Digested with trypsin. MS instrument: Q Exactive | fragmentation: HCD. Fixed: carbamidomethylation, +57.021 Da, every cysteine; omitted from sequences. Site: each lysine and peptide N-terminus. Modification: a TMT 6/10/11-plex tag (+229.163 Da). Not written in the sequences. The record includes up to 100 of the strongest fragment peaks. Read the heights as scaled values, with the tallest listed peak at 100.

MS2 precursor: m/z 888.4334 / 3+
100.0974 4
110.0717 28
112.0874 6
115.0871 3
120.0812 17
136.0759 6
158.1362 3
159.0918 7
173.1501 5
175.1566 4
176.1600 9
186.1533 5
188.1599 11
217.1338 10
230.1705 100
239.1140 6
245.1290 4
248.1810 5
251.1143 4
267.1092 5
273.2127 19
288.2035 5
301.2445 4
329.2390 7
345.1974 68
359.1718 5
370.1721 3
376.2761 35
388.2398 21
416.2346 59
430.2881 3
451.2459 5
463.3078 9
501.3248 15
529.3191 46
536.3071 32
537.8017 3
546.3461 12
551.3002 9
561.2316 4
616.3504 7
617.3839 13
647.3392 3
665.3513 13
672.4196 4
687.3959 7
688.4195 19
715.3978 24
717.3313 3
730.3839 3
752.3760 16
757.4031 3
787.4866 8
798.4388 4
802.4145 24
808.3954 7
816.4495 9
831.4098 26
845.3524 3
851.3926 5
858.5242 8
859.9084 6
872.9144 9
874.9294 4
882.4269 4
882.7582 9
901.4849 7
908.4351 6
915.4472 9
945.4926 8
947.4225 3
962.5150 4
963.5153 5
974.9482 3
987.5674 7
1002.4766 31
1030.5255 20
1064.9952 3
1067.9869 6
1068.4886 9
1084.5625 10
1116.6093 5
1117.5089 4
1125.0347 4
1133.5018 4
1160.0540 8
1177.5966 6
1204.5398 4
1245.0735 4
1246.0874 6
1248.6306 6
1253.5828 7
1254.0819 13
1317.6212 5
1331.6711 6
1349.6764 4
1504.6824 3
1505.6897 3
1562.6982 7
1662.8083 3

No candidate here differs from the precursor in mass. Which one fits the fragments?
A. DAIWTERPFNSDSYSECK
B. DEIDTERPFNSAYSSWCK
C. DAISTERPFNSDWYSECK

A (DAIWTERPFNSDSYSECK). Series b and y, matched ions: 23 for A, 4 for B and 12 for C.

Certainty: confident
Matched peaks: 376.2761 -> y1; 536.3071 -> y2; 665.3513 -> y3; 752.3760 -> y4; 915.4472 -> y5; 1002.4766 -> y6; 1117.5089 -> y7; 1204.5398 -> y8; 1562.6982 -> y11; 859.9084 -> y12++; 974.9482 -> y14++; 1067.9869 -> y15++; 1160.0540 -> y17++; 345.1974 -> b1; 416.2346 -> b2; 529.3191 -> b3; 715.3978 -> b4; 816.4495 -> b5; 945.4926 -> b6; 551.3002 -> b7++; 730.3839 -> b10++; 831.4098 -> b12++; 874.9294 -> b13++; 647.3392 -> y3-H2O; 851.3926 -> y12-NH3++; 798.4388 -> b5-H2O; 1084.5625 -> b7-NH3; 388.2398 -> a2; 501.3248 -> a3; 882.4269 -> parent-H2O+++; 882.7582 -> parent-NH3+++; 217.1338 -> PF-CO internal; 245.1290 -> PF internal; 359.1718 -> PFN internal; 561.2316 -> PFNSD internal; 112.0874 -> imm. R-NH3; 120.0812 -> imm. F; 136.0759 -> imm. Y; 159.0918 -> imm. W; 230.1705 -> tag ion; 1068.4886 -> y15++ isotope